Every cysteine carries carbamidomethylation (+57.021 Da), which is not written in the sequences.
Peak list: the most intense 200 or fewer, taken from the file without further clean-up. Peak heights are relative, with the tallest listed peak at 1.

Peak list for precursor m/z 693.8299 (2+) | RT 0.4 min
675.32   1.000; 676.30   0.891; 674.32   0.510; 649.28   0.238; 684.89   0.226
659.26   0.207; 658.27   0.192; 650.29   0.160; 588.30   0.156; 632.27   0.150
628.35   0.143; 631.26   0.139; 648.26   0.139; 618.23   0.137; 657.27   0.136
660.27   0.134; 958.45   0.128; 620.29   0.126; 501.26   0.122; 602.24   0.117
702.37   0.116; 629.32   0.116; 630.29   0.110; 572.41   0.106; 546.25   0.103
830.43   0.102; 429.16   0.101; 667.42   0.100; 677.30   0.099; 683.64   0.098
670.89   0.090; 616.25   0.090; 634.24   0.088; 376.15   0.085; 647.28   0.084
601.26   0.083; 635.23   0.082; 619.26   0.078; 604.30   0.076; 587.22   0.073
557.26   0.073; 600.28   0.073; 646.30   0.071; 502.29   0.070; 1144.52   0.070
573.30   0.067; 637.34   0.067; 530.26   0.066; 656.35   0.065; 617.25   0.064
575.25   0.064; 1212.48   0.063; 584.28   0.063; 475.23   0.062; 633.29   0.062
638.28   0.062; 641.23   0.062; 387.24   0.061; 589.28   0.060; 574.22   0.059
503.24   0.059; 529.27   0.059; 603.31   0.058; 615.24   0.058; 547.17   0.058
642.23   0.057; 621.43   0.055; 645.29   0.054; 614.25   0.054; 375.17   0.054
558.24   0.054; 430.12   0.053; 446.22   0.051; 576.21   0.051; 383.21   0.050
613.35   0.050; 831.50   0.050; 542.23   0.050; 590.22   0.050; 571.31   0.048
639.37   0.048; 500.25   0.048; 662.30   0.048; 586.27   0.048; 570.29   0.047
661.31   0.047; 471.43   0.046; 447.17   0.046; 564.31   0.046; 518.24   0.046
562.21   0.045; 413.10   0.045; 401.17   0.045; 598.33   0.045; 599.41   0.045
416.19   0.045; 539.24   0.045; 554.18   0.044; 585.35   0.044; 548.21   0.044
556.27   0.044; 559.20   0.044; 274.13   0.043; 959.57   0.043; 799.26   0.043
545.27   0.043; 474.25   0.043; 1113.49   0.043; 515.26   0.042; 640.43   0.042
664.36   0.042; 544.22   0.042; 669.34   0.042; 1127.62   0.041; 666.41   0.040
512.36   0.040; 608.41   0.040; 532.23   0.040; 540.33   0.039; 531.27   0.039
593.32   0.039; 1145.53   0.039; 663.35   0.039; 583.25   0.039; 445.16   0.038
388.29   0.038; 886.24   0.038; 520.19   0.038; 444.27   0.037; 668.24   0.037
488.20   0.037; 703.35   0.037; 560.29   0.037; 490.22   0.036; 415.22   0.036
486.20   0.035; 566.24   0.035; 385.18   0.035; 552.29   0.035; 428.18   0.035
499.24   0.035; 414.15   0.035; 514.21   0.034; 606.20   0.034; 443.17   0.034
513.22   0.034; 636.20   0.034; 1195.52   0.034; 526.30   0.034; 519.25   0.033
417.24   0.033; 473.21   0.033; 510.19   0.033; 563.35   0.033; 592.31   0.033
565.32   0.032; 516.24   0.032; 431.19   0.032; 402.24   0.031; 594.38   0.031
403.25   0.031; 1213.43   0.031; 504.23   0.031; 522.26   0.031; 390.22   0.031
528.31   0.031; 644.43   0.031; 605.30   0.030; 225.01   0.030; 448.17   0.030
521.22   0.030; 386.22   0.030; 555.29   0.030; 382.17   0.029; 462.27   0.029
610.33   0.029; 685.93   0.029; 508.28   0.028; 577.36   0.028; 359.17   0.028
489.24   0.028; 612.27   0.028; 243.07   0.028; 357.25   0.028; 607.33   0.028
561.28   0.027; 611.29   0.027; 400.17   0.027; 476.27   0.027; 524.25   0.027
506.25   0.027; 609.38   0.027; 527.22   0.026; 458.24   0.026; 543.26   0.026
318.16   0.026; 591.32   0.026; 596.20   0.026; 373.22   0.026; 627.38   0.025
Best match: [Acetyl]-AEGEQQNSNLVR
Confidence in the match: less likely
Assigned peaks: [(225.01, "b2-H2O"), (243.07, "b2"), (274.13, "y2"), (387.24, "y3"), (429.16, "b4"), (501.26, "y4"), (557.26, "b5"), (588.30, "y5"), (589.28, "y5+i"), (657.27, "a6"), (684.89, "parent-H2O(2+)"), (702.37, "y6"), (703.35, "y6+i"), (799.26, "b7"), (830.43, "y7"), (831.50, "y7+i"), (958.45, "y8"), (959.57, "y8+i"), (1113.49, "b10"), (1144.52, "y10"), (1145.53, "y10+i"), (1195.52, "b11-NH3"), (1212.48, "b11"), (1213.43, "b11+i")]

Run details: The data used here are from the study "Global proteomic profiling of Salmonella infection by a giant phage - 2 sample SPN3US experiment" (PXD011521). Digestion enzyme: trypsin. Tandem mass spectra were obtained on LTQ Orbitrap Velos. Fragment masses are of low resolution, good to about 0.5 m/z.